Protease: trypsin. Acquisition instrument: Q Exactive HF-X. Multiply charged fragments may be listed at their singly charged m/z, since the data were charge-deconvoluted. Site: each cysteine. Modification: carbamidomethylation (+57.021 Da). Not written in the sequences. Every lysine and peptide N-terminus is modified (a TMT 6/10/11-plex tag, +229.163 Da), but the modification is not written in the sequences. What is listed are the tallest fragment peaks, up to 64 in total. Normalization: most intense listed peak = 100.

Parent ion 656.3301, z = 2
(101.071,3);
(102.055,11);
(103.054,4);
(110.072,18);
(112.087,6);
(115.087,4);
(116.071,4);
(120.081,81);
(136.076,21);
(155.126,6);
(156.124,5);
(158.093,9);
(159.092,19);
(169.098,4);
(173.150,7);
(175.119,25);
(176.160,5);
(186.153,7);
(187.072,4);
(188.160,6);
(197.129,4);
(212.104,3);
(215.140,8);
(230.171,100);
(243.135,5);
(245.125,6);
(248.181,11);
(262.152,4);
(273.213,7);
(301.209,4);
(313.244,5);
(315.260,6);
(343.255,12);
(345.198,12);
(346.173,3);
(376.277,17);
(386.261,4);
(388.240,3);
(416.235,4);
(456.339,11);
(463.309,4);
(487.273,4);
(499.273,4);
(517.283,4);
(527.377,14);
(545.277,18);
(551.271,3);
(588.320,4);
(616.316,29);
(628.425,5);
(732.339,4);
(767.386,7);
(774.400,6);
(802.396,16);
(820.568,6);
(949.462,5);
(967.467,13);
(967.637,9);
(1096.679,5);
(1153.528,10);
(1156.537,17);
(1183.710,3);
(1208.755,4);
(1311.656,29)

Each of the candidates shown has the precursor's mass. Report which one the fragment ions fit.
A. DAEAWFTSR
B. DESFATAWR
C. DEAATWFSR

Answer: A, DAEAWFTSR. Counting the matched b and y ions gives 10 for A, 3 for B and 7 for C.

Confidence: 0.99
Ions assigned:
m/z 230.171: cleaved tag
m/z 120.081: immonium F
m/z 1311.656: precursor
m/z 616.316: b4
m/z 175.119: y1
m/z 159.092: immonium W
m/z 545.277: b3
m/z 802.396: b5
m/z 967.467: y8
m/z 345.198: b1
m/z 102.055: immonium E
m/z 158.093: y1-NH3
m/z 767.386: y6
m/z 774.400: a5
m/z 245.125: y2-NH3
m/z 112.087: immonium R-NH3
m/z 949.462: b6
m/z 517.283: a3
m/z 588.320: a4
m/z 416.235: b2
m/z 262.152: y2
m/z 388.240: a2
m/z 346.173: y3-NH3